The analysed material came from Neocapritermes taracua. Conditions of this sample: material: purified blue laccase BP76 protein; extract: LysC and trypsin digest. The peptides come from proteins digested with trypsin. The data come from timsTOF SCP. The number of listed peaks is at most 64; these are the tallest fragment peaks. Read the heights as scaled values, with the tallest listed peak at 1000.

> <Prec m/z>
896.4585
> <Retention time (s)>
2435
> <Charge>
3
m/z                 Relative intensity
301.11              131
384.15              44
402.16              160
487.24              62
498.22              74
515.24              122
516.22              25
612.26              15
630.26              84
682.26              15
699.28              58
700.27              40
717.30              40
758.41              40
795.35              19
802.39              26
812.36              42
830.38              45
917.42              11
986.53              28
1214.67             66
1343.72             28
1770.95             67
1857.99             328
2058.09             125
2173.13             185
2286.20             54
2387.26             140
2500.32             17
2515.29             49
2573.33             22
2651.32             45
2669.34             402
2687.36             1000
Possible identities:
1. NGETLDSISSNLLETNLKQSSLPAR 0.90
Formula: C112H191N33O43
Intensity explained: 83%
Bond coverage: 11 of 24
Source protein: Laccase BP76 (A0A0S3AND7)
Precursor neutral mass: 2686.354 Da
Residues the ladder does not order: G2-E3, S10-L13, T15-K18, Q19-R25
What each peak is: b3 = 301.11 | b4-H2O = 384.15 | b4 = 402.16 | a5 = 487.24 | b5-NH3 = 498.22 | b5 = 515.24 | b6-H2O = 612.26 | b6 = 630.26 | b7-H2O = 699.28 | b7-NH3 = 700.27 | b7 = 717.30 | y7 = 758.41 | b8-H2O = 812.36 | b8 = 830.38 | b9 = 917.42 | y11 = 1214.67 | y12 = 1343.72 | y16 = 1770.95 | y17 = 1857.99 | y19 = 2058.09 | y20 = 2173.13 | y21 = 2286.20 | y22 = 2387.26 | y24 = 2573.33 | precursor = 2687.36